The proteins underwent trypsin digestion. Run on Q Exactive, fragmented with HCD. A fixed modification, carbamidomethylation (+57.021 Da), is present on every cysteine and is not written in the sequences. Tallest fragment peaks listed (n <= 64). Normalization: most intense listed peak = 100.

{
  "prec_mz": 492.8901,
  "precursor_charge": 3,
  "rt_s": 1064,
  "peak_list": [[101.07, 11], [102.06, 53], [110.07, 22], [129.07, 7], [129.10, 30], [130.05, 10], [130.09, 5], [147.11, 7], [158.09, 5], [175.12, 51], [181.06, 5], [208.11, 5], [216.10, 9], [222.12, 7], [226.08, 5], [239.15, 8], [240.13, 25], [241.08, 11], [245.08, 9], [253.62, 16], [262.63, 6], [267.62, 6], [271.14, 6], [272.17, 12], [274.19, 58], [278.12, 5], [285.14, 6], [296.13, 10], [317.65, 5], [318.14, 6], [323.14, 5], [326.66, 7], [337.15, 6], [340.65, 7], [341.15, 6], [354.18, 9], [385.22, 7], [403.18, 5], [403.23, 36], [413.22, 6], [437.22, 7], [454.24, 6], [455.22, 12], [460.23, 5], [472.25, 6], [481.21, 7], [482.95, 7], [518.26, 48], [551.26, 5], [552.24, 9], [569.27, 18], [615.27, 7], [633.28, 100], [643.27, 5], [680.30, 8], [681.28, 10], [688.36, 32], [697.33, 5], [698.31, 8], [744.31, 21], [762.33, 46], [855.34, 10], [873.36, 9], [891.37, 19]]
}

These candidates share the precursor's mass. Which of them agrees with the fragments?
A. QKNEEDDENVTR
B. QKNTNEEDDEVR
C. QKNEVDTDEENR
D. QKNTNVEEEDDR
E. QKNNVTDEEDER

Answer: B
Match counts for b and y ions: 2 for A, 8 for B, 1 for C, 3 for D and 1 for E.

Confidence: 0.99
Annotated peaks:
175.12: y(1)
274.19: y(2)
403.23: y(3)
518.26: y(4)
633.28: y(5)
762.33: y(6)
891.37: y(7)
472.25: b(4)
158.09: y(1)-NH3
385.22: y(3)-H2O
615.27: y(5)-H2O
744.31: y(6)-H2O
873.36: y(7)-H2O
239.15: b(2)-H2O
240.13: b(2)-NH3
354.18: b(3)-NH3
454.24: b(4)-H2O
455.22: b(4)-NH3
569.27: b(5)-NH3
285.14: b(5)-NH3^2
697.33: b(6)-H2O
698.31: b(6)-NH3
101.07: a(1)
216.10: NT internal
245.08: ED internal
102.06: immonium E